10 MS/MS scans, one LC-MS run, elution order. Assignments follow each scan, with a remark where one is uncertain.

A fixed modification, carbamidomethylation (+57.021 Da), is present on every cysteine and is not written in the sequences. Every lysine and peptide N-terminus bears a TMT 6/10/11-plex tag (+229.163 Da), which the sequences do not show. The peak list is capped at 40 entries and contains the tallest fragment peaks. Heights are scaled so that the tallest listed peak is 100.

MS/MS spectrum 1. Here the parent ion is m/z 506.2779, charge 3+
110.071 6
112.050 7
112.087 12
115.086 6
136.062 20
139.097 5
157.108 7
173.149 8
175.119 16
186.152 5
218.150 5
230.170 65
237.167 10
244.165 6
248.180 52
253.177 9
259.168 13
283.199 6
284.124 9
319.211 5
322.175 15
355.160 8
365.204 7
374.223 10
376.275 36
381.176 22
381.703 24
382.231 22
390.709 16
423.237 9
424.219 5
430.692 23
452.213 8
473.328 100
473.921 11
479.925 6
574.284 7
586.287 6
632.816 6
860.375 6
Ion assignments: {"y1": 376.275, "y2": 473.328, "y2++": 237.167, "b2": 374.223, "b5++": 430.692, "b5-H3PO4++": 381.703, "imm(R-NH3)": 112.087, "cleaved tag": 230.170}
Hits:
* GSS(ph)YRALPK - favoured
* GSSY(ph)RALPK - outside chance
Same sequence; the site is what is uncertain.

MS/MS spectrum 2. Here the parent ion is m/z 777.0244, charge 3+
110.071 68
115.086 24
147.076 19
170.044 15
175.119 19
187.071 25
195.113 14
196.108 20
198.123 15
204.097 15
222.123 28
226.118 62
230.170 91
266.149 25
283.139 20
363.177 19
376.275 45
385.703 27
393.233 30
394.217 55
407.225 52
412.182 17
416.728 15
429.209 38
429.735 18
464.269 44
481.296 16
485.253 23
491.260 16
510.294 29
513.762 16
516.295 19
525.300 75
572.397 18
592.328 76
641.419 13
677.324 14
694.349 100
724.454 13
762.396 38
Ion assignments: {"y1": 147.076, "y2": 204.097, "y4": 429.209, "y7": 694.349, "b1": 393.233, "b2": 464.269, "b3": 592.328, "y2-NH3": 187.071, "y4-NH3": 412.182, "y7-NH3": 677.324, "b5-H3PO4": 762.396, "int. PPA": 266.149, "int. PQG": 283.139, "int. PQH": 363.177, "int. PPAPQ": 491.260, "imm(H)": 110.071, "cleaved tag": 230.170}
Hits:
* YAQTS(ph)PQGMPQHPPAPQGQ - favoured
* YAQT(ph)SPQGMPQHPPAPQGQ - outside chance
Same sequence; the site is what is uncertain.

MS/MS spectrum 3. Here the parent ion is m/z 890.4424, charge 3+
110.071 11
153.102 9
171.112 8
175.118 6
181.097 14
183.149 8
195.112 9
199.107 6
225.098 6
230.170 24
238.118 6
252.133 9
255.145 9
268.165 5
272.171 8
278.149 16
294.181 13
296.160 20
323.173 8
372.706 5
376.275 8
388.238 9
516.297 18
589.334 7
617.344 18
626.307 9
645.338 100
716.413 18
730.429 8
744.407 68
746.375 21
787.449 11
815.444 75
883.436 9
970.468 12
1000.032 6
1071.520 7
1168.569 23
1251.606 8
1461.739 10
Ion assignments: {"y1": 175.118, "y2": 272.171, "y6++": 323.173, "y7": 746.375, "y8": 883.436, "y9": 970.468, "y10": 1071.520, "y11": 1168.569, "b2": 388.238, "b3": 516.297, "b4": 645.338, "b5": 744.407, "b6": 815.444, "y2-NH3": 255.145, "y12-H3PO4": 1251.606, "y12-H3PO4++": 626.307, "y14-H3PO4": 1461.739, "a4": 617.344, "a5": 716.413, "a6": 787.449, "int. VA": 171.112, "int. PT-H2O": 181.097, "int. PP": 195.112, "int. PT": 199.107, "int. SH": 225.098, "int. VAP": 268.165, "int. PPT-H2O": 278.149, "int. PPT": 296.160, "imm(H)": 110.071, "cleaved tag": 230.170}
Hits:
* GTQEVAPPTPLT(ph)PTSHTANTSPR - secure
Formula: C108[13C]4H183N31[15N]O41P
Error: -0.3 ppm

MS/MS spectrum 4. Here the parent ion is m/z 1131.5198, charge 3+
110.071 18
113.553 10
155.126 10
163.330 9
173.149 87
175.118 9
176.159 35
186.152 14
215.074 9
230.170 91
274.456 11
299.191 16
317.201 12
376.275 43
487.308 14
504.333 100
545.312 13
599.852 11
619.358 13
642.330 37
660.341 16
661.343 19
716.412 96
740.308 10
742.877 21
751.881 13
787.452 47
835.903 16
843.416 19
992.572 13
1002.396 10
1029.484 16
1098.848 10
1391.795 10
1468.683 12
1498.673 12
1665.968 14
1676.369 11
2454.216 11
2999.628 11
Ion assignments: {"y1": 376.275, "y2": 504.333, "y3": 619.358, "y4": 716.412, "y5": 787.452, "b1": 317.201, "b3": 545.312, "b4": 660.341, "b11++": 751.881, "y2-NH3": 487.308, "b4-H2O": 642.330, "b11-H2O++": 742.877, "b13-NH3++": 835.903, "imm(H)": 110.071, "cleaved tag": 230.170, "b4 M+1": 661.343}
Hits:
* SVEDVRPHHTDANNQS(ph)ACFEAPDQK isolated at M+2 - uncertain
* SVEDVRPHHT(ph)DANNQSACFEAPDQK isolated at M+2 - outside chance
* SVEDVRPHHTDANN(deam)QS(ph)ACFEAPDQK isolated at M+1 - outside chance
* SVEDVRPHHTDAN(deam)NQS(ph)ACFEAPDQK isolated at M+1 - outside chance

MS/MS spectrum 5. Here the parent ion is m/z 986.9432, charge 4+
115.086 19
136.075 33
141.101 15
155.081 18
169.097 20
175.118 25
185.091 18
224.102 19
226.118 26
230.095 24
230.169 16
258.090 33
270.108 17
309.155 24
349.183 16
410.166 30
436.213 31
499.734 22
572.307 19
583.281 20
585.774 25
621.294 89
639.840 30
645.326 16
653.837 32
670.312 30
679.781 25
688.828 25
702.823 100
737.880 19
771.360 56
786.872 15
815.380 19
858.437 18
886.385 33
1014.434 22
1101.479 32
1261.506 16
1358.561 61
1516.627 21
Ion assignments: {"y1": 175.118, "y3": 349.183, "y4": 436.213, "y5": 583.281, "y6": 670.312, "y7": 771.360, "y8": 886.385, "y10": 1101.479, "y11": 1261.506, "y12": 1358.561, "y12++": 679.781, "y14": 1516.627, "b6++": 499.734, "b8++": 585.774, "b9++": 621.294, "b10++": 702.823, "b12++": 786.872, "b13++": 815.380, "b9-H3PO4++": 572.307, "b10-H3PO4++": 653.837, "b12-H3PO4++": 737.880, "int. PA-CO": 141.101, "int. PG": 155.081, "int. PA": 169.097, "int. PAG": 226.118, "int. PC-CO": 230.095, "int. PC": 258.090, "int. PGN(deam)": 270.108, "imm(Y)": 136.075, "cleaved tag": 230.169}
Hits:
* RRS(ph)SSDTAAYPAGTTAVGTPGN(deam)GTPCSQDTSFSSSR - uncertain
* RRSSS(ph)DTAAYPAGTTAVGTPGNGTPCSQDTSFSSSR isolated at M+1 - outside chance
* RRSS(ph)SDTAAYPAGTTAVGTPGNGTPCSQDTSFSSSR isolated at M+1 - outside chance
* RRS(ph)SSDTAAYPAGTTAVGTPGNGTPCSQDTSFSSSR isolated at M+1 - outside chance

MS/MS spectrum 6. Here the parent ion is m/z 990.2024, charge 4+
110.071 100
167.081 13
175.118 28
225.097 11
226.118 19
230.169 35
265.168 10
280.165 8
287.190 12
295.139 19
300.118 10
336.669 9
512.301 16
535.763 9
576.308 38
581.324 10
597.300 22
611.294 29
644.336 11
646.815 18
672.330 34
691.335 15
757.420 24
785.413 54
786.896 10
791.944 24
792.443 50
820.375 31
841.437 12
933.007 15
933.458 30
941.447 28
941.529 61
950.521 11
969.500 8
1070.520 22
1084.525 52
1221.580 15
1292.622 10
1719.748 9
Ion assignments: {"y1": 175.118, "y5": 576.308, "y6": 691.335, "y7": 820.375, "y8": 933.458, "y9": 1070.520, "y9++": 535.763, "b1": 287.190, "b3": 512.301, "b4": 672.330, "b5": 785.413, "b7": 969.500, "b8": 1084.525, "b9": 1221.580, "b9++": 611.294, "b10": 1292.622, "b10++": 646.815, "a4": 644.336, "a5": 757.420, "int. PQ": 226.118, "int. PSD": 300.118, "imm(H)": 110.071, "cleaved tag": 230.169}
Hits:
* GPQCLPSDHAPLS(ph)PQSSVASSGSGGSEHLEDQTTAR isolated at M+1 - uncertain
* GPQCLPSDHAPLSPQSS(ph)VASSGSGGSEHLEDQTTAR isolated at M+1 - outside chance
* GPQCLPSDHAPLSPQSSVAS(ph)SGSGGSEHLEDQTTAR isolated at M+1 - outside chance
* GPQCLPSDHAPLSPQS(ph)SVASSGSGGSEHLEDQTTAR isolated at M+1 - outside chance
Same sequence; the site is what is uncertain.

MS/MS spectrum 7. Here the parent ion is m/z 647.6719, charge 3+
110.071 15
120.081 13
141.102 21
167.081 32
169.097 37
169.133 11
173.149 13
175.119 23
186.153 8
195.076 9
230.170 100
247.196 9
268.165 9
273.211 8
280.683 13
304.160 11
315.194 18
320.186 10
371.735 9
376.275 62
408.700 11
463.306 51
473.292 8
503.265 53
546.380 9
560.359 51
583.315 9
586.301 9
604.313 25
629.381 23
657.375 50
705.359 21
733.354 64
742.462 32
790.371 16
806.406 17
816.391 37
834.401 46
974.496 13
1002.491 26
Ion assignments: {"y1": 376.275, "y2": 463.306, "y3": 560.359, "y3++": 280.683, "b3": 503.265, "b4": 604.313, "b5": 733.354, "y4-H2O": 629.381, "y4-H2O++": 315.194, "y5-H2O": 742.462, "y5-H2O++": 371.735, "b4-H2O": 586.301, "b6-H3PO4": 816.391, "a5": 705.359, "int. PA-CO": 141.102, "int. PA": 169.097, "int. PAV": 268.165, "cleaved tag": 230.170}
Hits:
* GTDTQ(deam)T(ph)PAVLSPSK - uncertain
* GTDTQTPAVLS(ph)PSK isolated at M+1 - outside chance

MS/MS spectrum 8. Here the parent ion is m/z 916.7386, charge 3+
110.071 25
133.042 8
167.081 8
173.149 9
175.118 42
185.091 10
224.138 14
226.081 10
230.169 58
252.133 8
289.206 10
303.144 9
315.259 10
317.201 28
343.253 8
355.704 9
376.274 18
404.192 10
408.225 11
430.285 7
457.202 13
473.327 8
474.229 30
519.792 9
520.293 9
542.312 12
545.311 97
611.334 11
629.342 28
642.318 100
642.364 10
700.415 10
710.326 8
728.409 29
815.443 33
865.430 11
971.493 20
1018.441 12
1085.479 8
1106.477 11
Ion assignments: {"y1": 175.118, "y4": 474.229, "y6": 642.318, "y10": 1018.441, "b1": 317.201, "b4": 542.312, "b5": 629.342, "b6": 728.409, "b7": 815.443, "y4-NH3": 457.202, "b5-H2O": 611.334, "b9-H3PO4": 971.493, "a1": 289.206, "a6": 700.415, "int. PS-H2O": 167.081, "int. PS": 185.091, "imm(C(cam))": 133.042, "cleaved tag": 230.169}
Hits:
* SPGASVSS(ph)SLTSLCSSSSDPAPSDR - outside chance
* SPGASVSSS(ph)LTSLCSSSSDPAPSDR - outside chance
* SPGASVSSSLTSLCS(ph)SSSDPAPSDR - outside chance
* SPGASVSSSLTS(ph)LCSSSSDPAPSDR - outside chance
Same sequence; the site is what is uncertain.

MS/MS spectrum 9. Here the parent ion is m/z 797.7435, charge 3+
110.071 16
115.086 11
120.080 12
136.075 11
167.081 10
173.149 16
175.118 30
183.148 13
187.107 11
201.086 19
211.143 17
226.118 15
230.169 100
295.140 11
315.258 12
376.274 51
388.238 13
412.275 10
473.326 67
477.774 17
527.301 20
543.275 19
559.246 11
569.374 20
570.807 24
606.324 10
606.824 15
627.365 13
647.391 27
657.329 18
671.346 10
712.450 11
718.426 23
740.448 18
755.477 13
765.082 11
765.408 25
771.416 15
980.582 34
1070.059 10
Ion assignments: {"y1": 175.118, "y5": 569.374, "y7": 755.477, "y9": 980.582, "b2-H3PO4": 412.275, "b3-H3PO4": 527.301, "b8-H3PO4++": 543.275, "b10-H3PO4++": 657.329, "a1": 315.258, "prec-H3PO4+++": 765.082, "cleaved tag": 230.169}
Hits:
* LS(ph)N(deam)GRTEDVEPQSVPLLAR - favoured

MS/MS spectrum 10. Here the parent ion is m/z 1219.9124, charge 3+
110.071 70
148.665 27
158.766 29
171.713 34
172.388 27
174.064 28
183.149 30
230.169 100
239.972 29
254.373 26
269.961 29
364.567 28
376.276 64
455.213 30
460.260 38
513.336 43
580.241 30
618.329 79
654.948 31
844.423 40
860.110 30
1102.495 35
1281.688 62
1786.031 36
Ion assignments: {"y1": 376.276, "y2": 513.336, "y9": 1281.688, "b2": 460.260, "b4": 618.329, "b6": 844.423, "int. PIED": 455.213, "imm(H)": 110.071, "cleaved tag": 230.169}
Hits:
* TEASPESMLS(ph)PSHGSNPIEDPLEAETQHK isolated at M+1 - outside chance
* TEASPES(ph)MLSPSHGSNPIEDPLEAETQHK isolated at M+1 - outside chance
* TEASPESMLSPS(ph)HGSNPIEDPLEAETQHK isolated at M+1 - outside chance
Same sequence; the site is what is uncertain.

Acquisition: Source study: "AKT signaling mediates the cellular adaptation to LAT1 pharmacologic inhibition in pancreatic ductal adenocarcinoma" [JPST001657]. Species: Homo sapiens. Cleaved with trypsin. The mass spectrometer was Q Exactive.